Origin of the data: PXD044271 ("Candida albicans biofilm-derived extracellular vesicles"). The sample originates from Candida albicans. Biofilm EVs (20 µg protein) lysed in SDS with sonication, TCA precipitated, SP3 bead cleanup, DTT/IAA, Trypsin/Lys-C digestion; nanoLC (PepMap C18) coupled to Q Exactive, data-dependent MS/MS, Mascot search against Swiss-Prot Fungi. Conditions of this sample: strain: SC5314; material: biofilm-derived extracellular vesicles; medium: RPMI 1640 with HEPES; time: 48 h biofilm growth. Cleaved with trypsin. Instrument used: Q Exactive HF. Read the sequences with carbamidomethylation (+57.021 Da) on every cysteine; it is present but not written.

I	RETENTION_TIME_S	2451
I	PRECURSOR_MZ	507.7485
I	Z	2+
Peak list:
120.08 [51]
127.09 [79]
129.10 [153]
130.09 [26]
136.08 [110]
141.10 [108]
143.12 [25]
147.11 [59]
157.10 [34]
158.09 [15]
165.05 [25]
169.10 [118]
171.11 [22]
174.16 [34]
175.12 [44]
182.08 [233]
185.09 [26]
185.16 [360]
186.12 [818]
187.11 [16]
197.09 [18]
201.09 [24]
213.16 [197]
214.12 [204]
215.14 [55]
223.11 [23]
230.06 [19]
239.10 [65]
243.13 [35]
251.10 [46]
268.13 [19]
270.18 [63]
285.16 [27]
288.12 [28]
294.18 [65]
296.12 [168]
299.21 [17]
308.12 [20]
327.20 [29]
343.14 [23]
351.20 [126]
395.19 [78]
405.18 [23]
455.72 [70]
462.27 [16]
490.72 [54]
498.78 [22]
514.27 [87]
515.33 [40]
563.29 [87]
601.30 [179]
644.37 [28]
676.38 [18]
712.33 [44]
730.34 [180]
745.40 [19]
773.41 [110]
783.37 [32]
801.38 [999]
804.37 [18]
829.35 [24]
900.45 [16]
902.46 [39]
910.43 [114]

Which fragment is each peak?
{"147.11": "y_1", "294.18": "y_2", "351.20": "y_3", "514.27": "y_4", "601.30": "y_5", "730.34": "y_6", "801.38": "y_7", "900.45": "y_8", "214.12": "b_2", "285.16": "b_3", "129.10": "y_1-18", "130.09": "y_1-17", "712.33": "y_6-18", "783.37": "y_7-18", "197.09": "b_2-17", "268.13": "b_3-17", "186.12": "a_2", "143.12": "internal VA-28", "171.11": "internal VA", "201.09": "internal AE", "223.11": "internal SY-28", "251.10": "internal SY", "288.12": "internal AES", "308.12": "internal SYG", "120.08": "F immonium", "136.08": "Y immonium"}

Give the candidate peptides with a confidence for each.
NVAESYGFK
Confidence: firm, 99%

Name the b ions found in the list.
b2 and b3.

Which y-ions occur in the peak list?
y1, y2, y3, y4, y5, y6, y7 and y8.

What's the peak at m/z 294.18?
Peak at m/z 294.18, assigned y_2: the last 2 residues (FK), charge 1+.

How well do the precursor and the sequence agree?
Calculation gives m/z 507.7482, hence an error of +0.6 ppm.